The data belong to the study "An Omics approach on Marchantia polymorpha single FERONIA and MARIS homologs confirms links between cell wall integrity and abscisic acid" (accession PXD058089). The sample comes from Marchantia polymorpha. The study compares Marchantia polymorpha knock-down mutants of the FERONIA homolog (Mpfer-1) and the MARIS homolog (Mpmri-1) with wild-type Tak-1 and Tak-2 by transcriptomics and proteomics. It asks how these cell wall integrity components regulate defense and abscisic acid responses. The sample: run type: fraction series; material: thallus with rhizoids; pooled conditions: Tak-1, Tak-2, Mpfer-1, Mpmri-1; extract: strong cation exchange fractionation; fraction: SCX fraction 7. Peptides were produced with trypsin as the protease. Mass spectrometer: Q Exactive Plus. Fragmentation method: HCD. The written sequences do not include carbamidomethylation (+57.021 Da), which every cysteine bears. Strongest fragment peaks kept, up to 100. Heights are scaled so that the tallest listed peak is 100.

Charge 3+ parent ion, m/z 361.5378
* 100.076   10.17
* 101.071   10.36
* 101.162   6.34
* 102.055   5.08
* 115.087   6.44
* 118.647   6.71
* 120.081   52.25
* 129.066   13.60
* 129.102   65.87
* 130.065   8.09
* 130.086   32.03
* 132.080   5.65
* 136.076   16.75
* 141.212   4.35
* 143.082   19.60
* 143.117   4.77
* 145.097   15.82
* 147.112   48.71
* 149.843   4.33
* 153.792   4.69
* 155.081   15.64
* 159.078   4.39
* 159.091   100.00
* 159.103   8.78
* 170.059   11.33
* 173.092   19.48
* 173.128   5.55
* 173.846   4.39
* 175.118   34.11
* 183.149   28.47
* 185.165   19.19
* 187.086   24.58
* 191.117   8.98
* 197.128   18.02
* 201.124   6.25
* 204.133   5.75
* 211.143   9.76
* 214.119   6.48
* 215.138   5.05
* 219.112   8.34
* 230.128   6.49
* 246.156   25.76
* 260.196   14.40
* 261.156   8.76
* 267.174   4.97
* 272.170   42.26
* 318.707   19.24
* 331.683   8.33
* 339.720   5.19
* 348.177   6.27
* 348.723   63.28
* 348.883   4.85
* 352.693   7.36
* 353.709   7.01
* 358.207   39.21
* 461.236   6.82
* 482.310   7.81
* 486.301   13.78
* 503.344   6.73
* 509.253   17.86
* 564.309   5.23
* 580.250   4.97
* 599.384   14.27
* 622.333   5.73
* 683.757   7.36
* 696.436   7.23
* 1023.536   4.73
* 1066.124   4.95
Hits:
  EAWPLKPGGK [0.99]
Mods: none | Formula: C51H79N13O13 | Error: -0.4 ppm | Intensity explained: 40% | Bonds covered: 7 of 9 | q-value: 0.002 | Protein's organism: Marchantia polymorpha | Order not fixed by the main ion series: E1-W3
Explained peaks: 147.112 y1 +K; 204.133 y2 +G; 261.156 y3 +G; 358.207 y4 +P; 486.301 y5 +K; 599.384 y6 +L; 696.436 y7 +P; 348.723 y7++; 129.102 y1-H2O; 130.086 y1-NH3; 102.055 a1; 173.092 a2; 159.091 immonium W